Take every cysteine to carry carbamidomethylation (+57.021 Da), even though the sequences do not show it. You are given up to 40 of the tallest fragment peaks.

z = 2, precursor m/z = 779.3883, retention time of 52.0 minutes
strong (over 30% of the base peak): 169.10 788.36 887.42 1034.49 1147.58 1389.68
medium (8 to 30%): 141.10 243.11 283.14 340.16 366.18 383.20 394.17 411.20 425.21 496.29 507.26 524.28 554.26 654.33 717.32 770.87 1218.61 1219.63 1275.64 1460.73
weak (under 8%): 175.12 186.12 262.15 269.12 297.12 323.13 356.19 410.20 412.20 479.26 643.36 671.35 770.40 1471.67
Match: PANGALFVAYEYSR
P(correct): 0.99
Modifications: none
Monoisotopic mass: 1556.7623 Da
Error: -0.2 ppm
Matched intensity: 90%
Protein match: Mitochondrial ornithine transporter 2 (SLC25A2, Q9BXI2)
Organism: Homo sapiens
Precursor neutral mass: 1556.762 Da
Peak assignments: 1034.49 -> y_8; 1147.58 -> y_9; 788.36 -> y_6; 887.42 -> y_7; 1389.68 -> y_12; 169.10 -> b_2; 283.14 -> b_3; 717.32 -> y_5; 411.20 -> b_5; 394.17 -> b_5-NH3; 507.26 -> b_6-NH3; 141.10 -> a_2; 1275.64 -> y_11; 383.20 -> a_5; 243.11 -> internal ANG; 1218.61 -> y_10; 340.16 -> b_4; 425.21 -> y_3; 496.29 -> a_6; 654.33 -> b_7-NH3; 524.28 -> b_6; 554.26 -> y_4; 770.87 -> precursor-NH3 2+; 671.35 -> b_7; 262.15 -> y_2; 175.12 -> y_1; 356.19 -> internal NGAL; 323.13 -> b_4-NH3; 643.36 -> a_7

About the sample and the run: In terms of species, the sample is from Homo sapiens. The data were collected using HCD fragmentation.